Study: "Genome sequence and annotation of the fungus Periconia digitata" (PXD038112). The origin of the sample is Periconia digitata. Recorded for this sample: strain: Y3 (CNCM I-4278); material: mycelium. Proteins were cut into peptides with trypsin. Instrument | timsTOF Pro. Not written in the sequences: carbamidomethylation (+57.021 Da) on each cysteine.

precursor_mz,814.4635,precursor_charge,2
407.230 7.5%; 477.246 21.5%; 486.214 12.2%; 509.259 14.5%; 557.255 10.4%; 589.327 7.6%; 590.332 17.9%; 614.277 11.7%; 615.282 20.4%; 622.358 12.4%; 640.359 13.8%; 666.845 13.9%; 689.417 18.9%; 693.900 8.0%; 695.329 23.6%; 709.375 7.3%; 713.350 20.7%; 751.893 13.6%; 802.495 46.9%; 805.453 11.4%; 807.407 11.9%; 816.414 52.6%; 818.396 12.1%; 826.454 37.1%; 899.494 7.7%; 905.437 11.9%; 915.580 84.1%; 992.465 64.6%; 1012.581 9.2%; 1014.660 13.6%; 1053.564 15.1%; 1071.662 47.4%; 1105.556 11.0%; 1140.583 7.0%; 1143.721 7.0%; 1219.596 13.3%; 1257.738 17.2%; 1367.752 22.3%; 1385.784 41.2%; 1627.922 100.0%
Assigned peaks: y6 (689.417) | y7 (802.495) | y8 (915.580) | y9 (1014.660) | y10 (1071.662) | y12 (1257.738) | y13 (1385.784) | b4 (486.214) | b5 (557.255) | b6 (614.277) | b7 (713.350) | b7-H2O (695.329) | precursor-H2O(2+) (805.453) | precursor (1627.922)
Best candidate: LEQDAGVLLVQTTLK
Confidence in the match: 99%
Calculated mass: 1626.9192 Da
Error: -4.2 ppm
Bonds covered: 8 of 14
Protein's organism: Periconia digitata
Measured neutral mass: 1626.912 Da